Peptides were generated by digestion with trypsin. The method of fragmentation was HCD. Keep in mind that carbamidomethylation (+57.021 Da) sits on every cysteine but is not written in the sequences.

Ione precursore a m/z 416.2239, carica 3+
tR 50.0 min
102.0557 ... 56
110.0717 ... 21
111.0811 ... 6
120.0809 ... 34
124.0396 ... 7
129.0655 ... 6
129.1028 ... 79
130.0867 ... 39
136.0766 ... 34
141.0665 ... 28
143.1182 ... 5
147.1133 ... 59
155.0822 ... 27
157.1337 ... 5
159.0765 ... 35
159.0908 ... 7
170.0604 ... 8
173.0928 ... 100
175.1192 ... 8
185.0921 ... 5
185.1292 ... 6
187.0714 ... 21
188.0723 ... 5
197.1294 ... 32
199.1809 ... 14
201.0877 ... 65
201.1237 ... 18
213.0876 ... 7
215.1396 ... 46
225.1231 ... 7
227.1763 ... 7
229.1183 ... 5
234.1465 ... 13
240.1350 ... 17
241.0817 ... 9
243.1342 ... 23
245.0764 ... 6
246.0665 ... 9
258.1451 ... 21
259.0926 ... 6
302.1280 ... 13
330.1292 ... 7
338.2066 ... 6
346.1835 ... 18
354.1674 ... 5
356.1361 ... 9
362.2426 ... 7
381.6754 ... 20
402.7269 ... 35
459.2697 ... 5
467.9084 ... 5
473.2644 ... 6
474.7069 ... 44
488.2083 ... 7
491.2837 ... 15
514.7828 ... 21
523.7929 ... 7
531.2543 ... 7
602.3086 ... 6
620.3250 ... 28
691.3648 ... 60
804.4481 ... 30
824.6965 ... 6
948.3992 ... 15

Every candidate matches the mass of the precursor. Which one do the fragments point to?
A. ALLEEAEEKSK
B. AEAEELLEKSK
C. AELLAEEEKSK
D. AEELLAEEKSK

It is D, AEELLAEEKSK. Matched b and y ion counts: 8 for A, 6 for B, 7 for C and 13 for D.

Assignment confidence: confident
Fragment matches:
102.0557  imm E
129.1028  y1-H2O+
130.0867  y1-NH3+
147.1133  y1+
157.1337  int(LA-CO)
173.0928  a2+
185.1292  int(LA)
199.1809  int(LL-CO)
201.0877  b2+
215.1396  int(EL-CO)
225.1231  int(EL-H2O)
227.1763  int(LL)
234.1465  y2+
240.1350  int(EK-H2O)
241.0817  int(EE-H2O)
243.1342  int(EL)
258.1451  int(EK)
259.0926  int(EE)
330.1292  b3+
346.1835  y6++
362.2426  y3+
402.7269  y7++
459.2697  y8++
491.2837  y4+
514.7828  y9-H2O++
523.7929  y9++
602.3086  y5-H2O+
620.3250  y5+
691.3648  y6+
804.4481  y7+